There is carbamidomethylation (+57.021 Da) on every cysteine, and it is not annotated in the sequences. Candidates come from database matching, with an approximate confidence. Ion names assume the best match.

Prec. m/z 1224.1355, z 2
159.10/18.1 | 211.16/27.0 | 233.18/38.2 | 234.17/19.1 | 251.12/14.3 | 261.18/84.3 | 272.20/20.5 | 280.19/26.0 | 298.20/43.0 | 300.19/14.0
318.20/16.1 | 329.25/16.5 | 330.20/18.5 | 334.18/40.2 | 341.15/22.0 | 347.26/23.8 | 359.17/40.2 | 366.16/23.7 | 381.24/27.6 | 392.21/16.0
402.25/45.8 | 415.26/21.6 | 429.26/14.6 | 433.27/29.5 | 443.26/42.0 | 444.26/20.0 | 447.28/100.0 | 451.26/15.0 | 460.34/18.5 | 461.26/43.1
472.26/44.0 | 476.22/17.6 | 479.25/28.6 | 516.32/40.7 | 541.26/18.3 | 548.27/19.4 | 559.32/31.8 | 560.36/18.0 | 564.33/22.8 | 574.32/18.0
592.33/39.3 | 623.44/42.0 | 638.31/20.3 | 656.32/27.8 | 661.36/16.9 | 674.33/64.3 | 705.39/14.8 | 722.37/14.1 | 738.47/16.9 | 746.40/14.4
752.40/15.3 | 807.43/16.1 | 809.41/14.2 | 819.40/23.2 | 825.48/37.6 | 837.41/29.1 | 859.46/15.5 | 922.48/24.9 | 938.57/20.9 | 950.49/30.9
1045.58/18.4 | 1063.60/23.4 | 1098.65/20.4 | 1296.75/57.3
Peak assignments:
* 234.17 = y2
* 347.26 = y3
* 460.34 = y4
* 623.44 = y5
* 738.47 = y6
* 825.48 = y7
* 938.57 = y8
* 1098.65 = y9
* 1296.75 = y11
* 261.18 = b2
* 447.28 = b3
* 560.36 = b4
* 329.25 = y3-H2O
* 330.20 = y3-NH3
* 807.43 = y7-H2O
* 429.26 = b3-H2O
* 752.40 = b6-H2O
* 233.18 = a2
* 159.10 = imm. W
ID: LFWLPLSYMPTCISDYLLSK
Confidence in the match: confident, 99%
Mods: only the fixed ones | Theoretical neutral mass: 2446.2317 Da | Bonds covered: 12 of 19 | Order not fixed by the main ion series: L1-F2, P5-M9, P10-T11, S19-K20

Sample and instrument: Organism: Sparus aurata. Protease: trypsin. The experiment used Q-Tof Ultima as its mass spectrometer. Fragment masses are of low resolution, good to about 0.5 m/z.